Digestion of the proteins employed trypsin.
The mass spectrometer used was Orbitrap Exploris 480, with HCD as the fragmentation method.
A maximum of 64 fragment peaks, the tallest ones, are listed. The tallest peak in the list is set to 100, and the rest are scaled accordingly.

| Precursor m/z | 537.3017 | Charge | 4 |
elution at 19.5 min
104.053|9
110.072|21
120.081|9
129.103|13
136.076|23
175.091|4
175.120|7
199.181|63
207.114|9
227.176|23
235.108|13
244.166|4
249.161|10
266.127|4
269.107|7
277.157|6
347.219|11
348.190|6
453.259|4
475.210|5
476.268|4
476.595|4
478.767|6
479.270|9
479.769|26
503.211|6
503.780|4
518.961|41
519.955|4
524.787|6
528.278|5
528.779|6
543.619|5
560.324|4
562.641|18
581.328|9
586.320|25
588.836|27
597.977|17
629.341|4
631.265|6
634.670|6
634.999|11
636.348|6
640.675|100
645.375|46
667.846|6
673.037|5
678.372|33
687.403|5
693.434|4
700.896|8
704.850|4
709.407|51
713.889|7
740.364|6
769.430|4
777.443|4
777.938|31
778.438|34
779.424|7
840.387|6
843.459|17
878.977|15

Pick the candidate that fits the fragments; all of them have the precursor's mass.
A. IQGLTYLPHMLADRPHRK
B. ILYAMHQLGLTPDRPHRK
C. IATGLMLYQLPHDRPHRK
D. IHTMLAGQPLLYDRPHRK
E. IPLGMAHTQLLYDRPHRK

(B)
Looking at matched b and y ions, we get 3 for A, 17 for B, 4 for C, 3 for D and 5 for E.

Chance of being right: 0.99
Fragment matches:
* 104.053 = immonium M
* 110.072 = immonium H
* 129.103 = y1-H2O
* 136.076 = immonium Y
* 199.181 = a2
* 207.114 = int. YA-CO
* 227.176 = b2
* 235.108 = int. YA
* 249.161 = int. LY-CO
* 266.127 = int. HQ
* 269.107 = int. MH
* 277.157 = int. LY
* 347.219 = y5^2
* 348.190 = int. LYA
* 453.259 = y7^2
* 503.211 = int. YAMH
* 503.780 = y8^2
* 518.961 = y13^3
* 560.324 = y9^2
* 562.641 = y14^3
* 586.320 = y15^3
* 588.836 = y10^2
* 640.675 = y16^3
* 645.375 = y11^2
* 678.372 = y17^3
* 693.434 = y5
* 700.896 = y12-NH3^2
* 709.407 = y12^2
* 769.430 = y13-NH3^2
* 777.938 = y13^2
* 778.438 = y13^2 isotope
* 843.459 = y14^2
* 878.977 = y15^2